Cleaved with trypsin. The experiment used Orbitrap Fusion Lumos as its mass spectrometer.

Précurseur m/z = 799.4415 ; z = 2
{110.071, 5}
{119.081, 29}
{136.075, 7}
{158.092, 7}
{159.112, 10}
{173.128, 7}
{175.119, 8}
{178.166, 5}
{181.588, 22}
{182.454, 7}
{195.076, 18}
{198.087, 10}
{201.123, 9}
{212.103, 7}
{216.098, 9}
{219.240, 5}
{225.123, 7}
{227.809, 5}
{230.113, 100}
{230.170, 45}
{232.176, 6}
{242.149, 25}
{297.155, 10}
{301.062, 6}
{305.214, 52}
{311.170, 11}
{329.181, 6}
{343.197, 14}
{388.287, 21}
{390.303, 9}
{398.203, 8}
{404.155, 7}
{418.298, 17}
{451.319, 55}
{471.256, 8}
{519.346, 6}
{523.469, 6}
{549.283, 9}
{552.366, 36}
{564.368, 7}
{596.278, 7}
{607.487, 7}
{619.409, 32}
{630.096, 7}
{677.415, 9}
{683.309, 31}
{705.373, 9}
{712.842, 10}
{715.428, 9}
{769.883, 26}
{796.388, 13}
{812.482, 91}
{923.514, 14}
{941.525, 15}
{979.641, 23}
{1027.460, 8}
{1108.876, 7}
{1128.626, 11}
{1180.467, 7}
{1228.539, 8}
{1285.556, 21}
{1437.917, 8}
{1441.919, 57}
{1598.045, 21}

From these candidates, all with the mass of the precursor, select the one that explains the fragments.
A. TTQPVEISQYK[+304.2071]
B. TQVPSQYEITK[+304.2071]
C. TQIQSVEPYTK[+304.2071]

TQIQSVEPYTK[+304.2071], labeled C. b and y ions matched in the spectrum: 1 for A, 4 for B and 8 for C.

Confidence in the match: 99%
Assigned peaks: 451.319 = y1; 552.366 = y2; 715.428 = y3; 812.482 = y4; 941.525 = y5; 230.113 = b2; 343.197 = b3; 471.256 = b4; 923.514 = y5-H2O; 212.103 = b2-H2O; 311.170 = int. IQS-H2O; 329.181 = int. IQS; 136.075 = immonium Y; 305.214 = intact tag